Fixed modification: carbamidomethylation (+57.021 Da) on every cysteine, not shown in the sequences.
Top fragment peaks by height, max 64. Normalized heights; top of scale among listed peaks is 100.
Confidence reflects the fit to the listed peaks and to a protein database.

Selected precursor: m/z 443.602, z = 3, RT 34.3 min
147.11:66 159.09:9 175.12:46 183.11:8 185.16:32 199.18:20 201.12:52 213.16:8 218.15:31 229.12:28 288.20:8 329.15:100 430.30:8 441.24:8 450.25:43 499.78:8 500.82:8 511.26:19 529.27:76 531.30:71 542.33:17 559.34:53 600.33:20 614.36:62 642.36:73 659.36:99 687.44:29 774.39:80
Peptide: RGDISLKEVLAK - 99%
Modified residues: none; Order not shown by the fragments: R1-D3, I4-S5
Identified fragments:
147.11: y1
185.16: internal VL-CO
201.12: y2-NH3
213.16: internal VL
218.15: y2
229.12: internal DI
329.15: b3
430.30: y4
441.24: b8-H2O^2
450.25: b8^2
499.78: b9^2
500.82: y9^2
511.26: b5-H2O
529.27: b5
559.34: y5
614.36: a6
642.36: b6
687.44: y6

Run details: Recorded for this sample: organism: Homo sapiens; material: dental calculus (archaeological); extract: SP3 protein extraction, trypsin digest. Protease for the digest: trypsin. Mass spectrometer: Q Exactive.